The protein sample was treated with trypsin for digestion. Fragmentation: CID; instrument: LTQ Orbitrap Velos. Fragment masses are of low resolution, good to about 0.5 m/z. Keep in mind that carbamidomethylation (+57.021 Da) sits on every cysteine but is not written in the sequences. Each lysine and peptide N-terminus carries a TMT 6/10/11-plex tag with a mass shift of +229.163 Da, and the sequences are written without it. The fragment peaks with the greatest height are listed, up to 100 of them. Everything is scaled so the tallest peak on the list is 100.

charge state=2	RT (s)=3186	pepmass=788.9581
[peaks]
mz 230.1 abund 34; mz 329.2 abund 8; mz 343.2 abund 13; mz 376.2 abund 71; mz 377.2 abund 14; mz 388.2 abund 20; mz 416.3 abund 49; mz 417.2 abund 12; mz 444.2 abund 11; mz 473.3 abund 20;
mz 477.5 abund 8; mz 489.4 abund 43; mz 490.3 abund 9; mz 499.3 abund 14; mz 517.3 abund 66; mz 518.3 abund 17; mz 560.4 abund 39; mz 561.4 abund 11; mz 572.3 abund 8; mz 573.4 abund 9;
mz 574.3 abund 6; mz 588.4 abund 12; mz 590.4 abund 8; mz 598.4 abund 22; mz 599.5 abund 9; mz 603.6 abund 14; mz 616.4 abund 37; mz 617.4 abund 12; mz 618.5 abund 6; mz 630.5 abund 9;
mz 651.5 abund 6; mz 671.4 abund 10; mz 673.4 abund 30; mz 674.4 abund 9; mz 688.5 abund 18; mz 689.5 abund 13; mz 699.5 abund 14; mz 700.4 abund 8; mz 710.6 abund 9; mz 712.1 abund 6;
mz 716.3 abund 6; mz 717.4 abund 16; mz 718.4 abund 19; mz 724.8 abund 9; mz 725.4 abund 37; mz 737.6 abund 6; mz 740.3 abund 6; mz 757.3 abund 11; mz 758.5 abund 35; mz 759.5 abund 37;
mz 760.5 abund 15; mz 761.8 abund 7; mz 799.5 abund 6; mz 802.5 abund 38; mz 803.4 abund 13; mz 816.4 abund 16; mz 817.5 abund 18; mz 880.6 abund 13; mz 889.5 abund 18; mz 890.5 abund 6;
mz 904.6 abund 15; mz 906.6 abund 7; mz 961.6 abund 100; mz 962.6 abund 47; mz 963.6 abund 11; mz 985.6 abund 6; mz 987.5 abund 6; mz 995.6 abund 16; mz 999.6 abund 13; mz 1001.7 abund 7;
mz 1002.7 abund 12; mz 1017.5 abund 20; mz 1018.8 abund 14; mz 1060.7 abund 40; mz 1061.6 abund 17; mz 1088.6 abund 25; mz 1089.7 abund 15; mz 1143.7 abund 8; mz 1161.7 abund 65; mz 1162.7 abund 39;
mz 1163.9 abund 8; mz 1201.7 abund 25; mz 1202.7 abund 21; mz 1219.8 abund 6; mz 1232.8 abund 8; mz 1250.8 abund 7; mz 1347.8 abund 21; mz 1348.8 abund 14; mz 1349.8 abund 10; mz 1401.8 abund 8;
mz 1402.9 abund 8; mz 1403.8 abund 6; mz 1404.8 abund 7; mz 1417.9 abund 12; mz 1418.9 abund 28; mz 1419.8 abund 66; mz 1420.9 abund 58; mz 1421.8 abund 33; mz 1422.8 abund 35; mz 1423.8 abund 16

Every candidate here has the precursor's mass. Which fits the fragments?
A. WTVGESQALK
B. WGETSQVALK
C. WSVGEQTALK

The answer is A.

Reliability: 0.99
Fragment ions: 376.2 [y1], 560.4 [y3], 688.5 [y4], 904.6 [y6], 961.6 [y7], 1060.7 [y8], 1161.7 [y9], 416.3 [b1], 517.3 [b2], 616.4 [b3], 673.4 [b4], 802.5 [b5], 889.5 [b6], 1017.5 [b7], 1088.6 [b8], 1201.7 [b9], 671.4 [y4-NH3], 758.5 [y5-NH3], 1143.7 [y9-H2O], 499.3 [b2-H2O], 598.4 [b3-H2O], 999.6 [b7-H2O], 588.4 [a3], 388.2 [a1 or y5 2+], 489.4 [y2 or a2], 377.2 [y1 13C], 417.2 [b1 13C], 518.3 [b2 13C], 561.4 [y3 13C], 599.5 [b3-H2O 13C], 617.4 [b3 13C], 674.4 [b4 13C], 803.4 [b5 13C], 890.5 [b6 13C], 962.6 [y7 13C], 1061.6 [y8 13C], 1089.7 [b8 13C], 1162.7 [y9 13C], 1202.7 [b9 13C]